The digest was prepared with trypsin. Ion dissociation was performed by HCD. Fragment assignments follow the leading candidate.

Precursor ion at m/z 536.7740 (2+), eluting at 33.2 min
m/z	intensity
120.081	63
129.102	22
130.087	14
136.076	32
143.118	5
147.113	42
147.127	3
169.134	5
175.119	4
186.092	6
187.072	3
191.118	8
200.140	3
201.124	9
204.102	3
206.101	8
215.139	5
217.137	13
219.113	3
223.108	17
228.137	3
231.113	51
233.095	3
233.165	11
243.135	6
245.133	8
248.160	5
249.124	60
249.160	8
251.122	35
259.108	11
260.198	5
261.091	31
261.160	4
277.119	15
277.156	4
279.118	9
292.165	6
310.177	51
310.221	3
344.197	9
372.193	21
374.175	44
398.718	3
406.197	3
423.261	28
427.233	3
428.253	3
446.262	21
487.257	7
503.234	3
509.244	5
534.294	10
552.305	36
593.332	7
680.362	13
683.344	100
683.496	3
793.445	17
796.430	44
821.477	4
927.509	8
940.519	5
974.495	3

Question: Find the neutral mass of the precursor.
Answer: 1071.533 Da. Working: subtract the proton mass 1.00728 from the m/z, then multiply by 2.

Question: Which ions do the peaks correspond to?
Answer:
| m/z | ion |
|---|---|
| 147.113 | y1 +K |
| 310.177 | y2 +Y |
| 423.261 | y3 +L |
| 552.305 | y4 +E |
| 683.344 | y5 +M |
| 796.430 | y6 +I |
| 398.718 | y6 2+ |
| 277.119 | b2 +EF |
| 129.102 | y1-H2O |
| 130.087 | y1-NH3 |
| 292.165 | y2-H2O |
| 534.294 | y4-H2O |
| 259.108 | b2-H2O |
| 372.193 | b3-H2O |
| 503.234 | b4-H2O |
| 249.124 | a2 |
| 215.139 | int(EL-CO) |
| 217.137 | int(IM-CO) |
| 233.095 | int(ME-CO) |
| 233.165 | int(FI-CO) |
| 243.135 | int(EL) |
| 245.133 | int(IM) |
| 249.160 | int(LY-CO) |
| 261.091 | int(ME) |
| 261.160 | int(FI) |
| 277.156 | int(LY) |
| 374.175 | int(IME) |
| 406.197 | int(ELY) |
| 487.257 | int(IMEL) |
| 120.081 | immonium F |
| 136.076 | immonium Y |

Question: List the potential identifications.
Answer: EFIMELYK
ID confidence: confident

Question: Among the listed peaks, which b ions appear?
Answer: b2.

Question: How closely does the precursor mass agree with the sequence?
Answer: The computed m/z is 536.7728; the error is therefore +2.2 ppm.